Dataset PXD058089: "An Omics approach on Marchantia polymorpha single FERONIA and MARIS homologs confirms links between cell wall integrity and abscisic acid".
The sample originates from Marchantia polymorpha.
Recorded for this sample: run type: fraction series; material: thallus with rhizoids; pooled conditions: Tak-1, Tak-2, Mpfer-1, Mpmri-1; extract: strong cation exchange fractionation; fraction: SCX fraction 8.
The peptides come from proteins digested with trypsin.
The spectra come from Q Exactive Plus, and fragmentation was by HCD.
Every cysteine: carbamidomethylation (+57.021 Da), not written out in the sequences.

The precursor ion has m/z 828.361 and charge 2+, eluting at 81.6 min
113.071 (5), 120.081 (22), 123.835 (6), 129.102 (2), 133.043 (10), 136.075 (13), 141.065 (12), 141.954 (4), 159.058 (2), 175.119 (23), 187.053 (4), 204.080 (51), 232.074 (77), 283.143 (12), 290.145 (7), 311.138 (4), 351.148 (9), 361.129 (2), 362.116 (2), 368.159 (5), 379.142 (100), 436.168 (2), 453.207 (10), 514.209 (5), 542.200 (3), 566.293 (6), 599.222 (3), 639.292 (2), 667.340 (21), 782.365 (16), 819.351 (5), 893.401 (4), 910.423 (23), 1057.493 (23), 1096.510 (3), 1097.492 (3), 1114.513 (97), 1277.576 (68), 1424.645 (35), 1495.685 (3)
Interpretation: CAFYGFQDTLYDR
How sure: high, 99%
Chemical formula: C75H102N18O23S; Calculated mass: 1654.7086 Da; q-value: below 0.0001; Taxon: Marchantia polymorpha; Observed mass: 1654.707 Da; Order not shown by the fragments: none
Annotated peaks: 120.081 -> imm(F), 133.043 -> a1, 136.075 -> imm(Y), 175.119 -> y1, 204.080 -> a2, 232.074 -> b2, 283.143 -> int. FY-CO, 290.145 -> y2, 311.138 -> int. FY, 351.148 -> a3, 361.129 -> b3-H2O, 368.159 -> int. FYG, 379.142 -> b3, 453.207 -> y3, 514.209 -> a4, 542.200 -> b4, 566.293 -> y4, 599.222 -> b5, 639.292 -> y10^2, 667.340 -> y5, 782.365 -> y6, 819.351 -> p-H2O^2, 893.401 -> y7-NH3, 910.423 -> y7, 1057.493 -> y8, 1096.510 -> y9-H2O, 1097.492 -> y9-NH3, 1114.513 -> y9, 1277.576 -> y10, 1424.645 -> y11, 1495.685 -> y12